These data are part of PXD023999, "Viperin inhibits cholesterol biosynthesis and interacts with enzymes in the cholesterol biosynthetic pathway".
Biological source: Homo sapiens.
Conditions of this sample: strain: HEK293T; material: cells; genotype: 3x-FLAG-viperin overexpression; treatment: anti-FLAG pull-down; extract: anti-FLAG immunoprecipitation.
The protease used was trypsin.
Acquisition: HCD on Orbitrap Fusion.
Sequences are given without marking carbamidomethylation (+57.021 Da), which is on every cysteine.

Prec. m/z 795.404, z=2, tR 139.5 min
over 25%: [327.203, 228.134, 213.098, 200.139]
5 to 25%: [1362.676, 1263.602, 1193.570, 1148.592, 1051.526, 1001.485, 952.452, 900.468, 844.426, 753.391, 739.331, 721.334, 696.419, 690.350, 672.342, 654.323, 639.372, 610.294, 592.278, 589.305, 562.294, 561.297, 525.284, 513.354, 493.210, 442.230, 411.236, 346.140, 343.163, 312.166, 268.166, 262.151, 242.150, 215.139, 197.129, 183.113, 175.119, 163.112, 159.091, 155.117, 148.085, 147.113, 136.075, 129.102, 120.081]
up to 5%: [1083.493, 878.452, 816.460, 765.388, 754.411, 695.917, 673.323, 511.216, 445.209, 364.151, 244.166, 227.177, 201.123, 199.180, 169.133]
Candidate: NLVDFTFVENVVHG
Chance of being right: 99%
Modifications: none; Calculated mass: 1588.7886 Da; Matched intensity: 57%; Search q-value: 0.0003; Source protein: Sterol-4-alpha-carboxylate 3-dehydrogenase, decarboxylating (NSDHL, Q15738); Protein positions: 233-246
Annotated peaks:
- a2, 200.139
- b2, 228.134
- y2, 213.098
- b3, 327.203
- imm F, 120.081
- y11, 1263.602
- y7, 753.391
- y8, 900.468
- b4, 442.230
- y6, 654.323
- y3, 312.166
- y5, 525.284
- y12, 1362.676
- y10, 1148.592
- internal VEN, 343.163
- internal DFT-H2O, 346.140
- b5, 589.305
- y4, 411.236
- b6, 690.350
- b6-H2O, 672.342
- internal DFT, 364.151
- b6-NH3, 673.323